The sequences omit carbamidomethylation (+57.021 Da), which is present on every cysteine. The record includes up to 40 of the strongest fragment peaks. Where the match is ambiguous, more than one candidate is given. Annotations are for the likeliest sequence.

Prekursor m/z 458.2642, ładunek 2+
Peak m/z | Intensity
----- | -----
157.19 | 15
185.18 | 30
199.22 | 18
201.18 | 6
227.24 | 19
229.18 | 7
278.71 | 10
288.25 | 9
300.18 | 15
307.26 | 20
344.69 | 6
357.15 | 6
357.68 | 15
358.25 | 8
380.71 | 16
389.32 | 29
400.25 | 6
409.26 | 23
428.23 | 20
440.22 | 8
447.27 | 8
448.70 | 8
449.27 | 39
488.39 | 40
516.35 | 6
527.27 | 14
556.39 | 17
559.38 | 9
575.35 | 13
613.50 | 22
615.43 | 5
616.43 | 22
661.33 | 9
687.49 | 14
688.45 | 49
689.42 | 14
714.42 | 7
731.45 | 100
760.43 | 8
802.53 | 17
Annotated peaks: y2 +LR at 288.25 | y3 +T at 389.32 | y4 +V at 488.39 | y5 +A at 559.38 | y6 +G at 616.43 | y7 +D at 731.45 | y8 +A at 802.53 | b2 +LA at 185.18 | b3 +D at 300.18 | b4 +G at 357.15 | b5 +A at 428.23 | b6 +V at 527.27 | y7-NH3 at 714.42 | a5 at 400.25 | a2 or y1-H2O at 157.19 | precursor-H2O²⁺ at 449.27
Peptide candidates:
1) LADGAVTLR [firm, 99%]
Modified residues: none
Formula: C39H70N12O13
Monoisotopic mass: 914.5185 Da
Share of listed intensity explained: 53%
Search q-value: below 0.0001
Protein's organism: Prymnesium parvum

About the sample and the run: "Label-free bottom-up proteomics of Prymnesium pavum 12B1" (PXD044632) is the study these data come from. The sample comes from Prymnesium parvum. Sample details: strain: 12B1; material: lyophilized cell pellet; extract: tryptic peptides (urea/SDS lysate). Digestion: trypsin. Peptides were fragmented with CID and the spectra were recorded on Orbitrap Fusion. Low-resolution MS/MS; allow 0.5 m/z on fragment masses.